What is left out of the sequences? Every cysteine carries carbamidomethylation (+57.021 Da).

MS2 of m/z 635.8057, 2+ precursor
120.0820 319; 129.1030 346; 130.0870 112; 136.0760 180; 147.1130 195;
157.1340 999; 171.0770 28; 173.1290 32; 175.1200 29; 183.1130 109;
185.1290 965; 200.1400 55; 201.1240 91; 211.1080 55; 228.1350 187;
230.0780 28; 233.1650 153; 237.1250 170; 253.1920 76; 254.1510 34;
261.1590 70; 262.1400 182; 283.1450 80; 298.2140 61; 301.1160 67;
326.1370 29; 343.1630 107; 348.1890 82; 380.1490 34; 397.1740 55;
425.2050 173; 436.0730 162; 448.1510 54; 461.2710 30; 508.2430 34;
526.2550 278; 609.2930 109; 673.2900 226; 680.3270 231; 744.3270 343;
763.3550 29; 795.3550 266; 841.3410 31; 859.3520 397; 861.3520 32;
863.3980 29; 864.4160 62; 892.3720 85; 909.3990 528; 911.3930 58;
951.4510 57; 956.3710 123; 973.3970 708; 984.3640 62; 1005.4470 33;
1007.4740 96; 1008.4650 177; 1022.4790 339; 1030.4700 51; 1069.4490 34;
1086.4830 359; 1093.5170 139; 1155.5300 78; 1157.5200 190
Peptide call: LALNDAM[+15.9949]TYDK, 99%
PTMs: oxidation on M7
Error: +4.5 ppm
Bond coverage: 10 of 10
Precursor neutral mass: 1269.597 Da
Ion assignments: y1-H2O 129.1030; y1-NH3 130.0870; immonium Y 136.0760; y1 147.1130; a2 157.1340; b2 185.1290; int(LN-CO) 200.1400; int(LN) 228.1350; int(ND) 230.0780; y2 262.1400; b3 298.2140; int(NDA) 301.1160; int(LND) 343.1630; int(TYD) 380.1490; y3 425.2050; int(NDAM[+15.9949]) 448.1510; y4-H2O 508.2430; y4 526.2550; y5-CH4SO 609.2930; y5 673.2900; y6-CH4SO 680.3270; y6 744.3270; y7-CH4SO 795.3550; y7-H2O 841.3410; y7 859.3520; y8-CH4SO 909.3990; y8-NH3 956.3710; y8 973.3970; y9-CH4SO 1022.4790; y9-NH3 1069.4490; y9 1086.4830; y10-CH4SO 1093.5170; y10 1157.5200

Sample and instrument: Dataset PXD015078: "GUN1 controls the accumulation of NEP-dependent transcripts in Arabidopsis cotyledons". The sample derives from Arabidopsis thaliana. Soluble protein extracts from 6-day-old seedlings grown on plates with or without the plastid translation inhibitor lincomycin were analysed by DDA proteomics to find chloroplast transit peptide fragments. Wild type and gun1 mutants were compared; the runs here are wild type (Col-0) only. Recorded for this sample: strain: Col-0; genotype: wild type; material: seedlings (cotyledons); treatment: none (no lincomycin); time: 6 days after sowing; extract: soluble protein fraction. Digestion: trypsin. Data were collected on Q Exactive.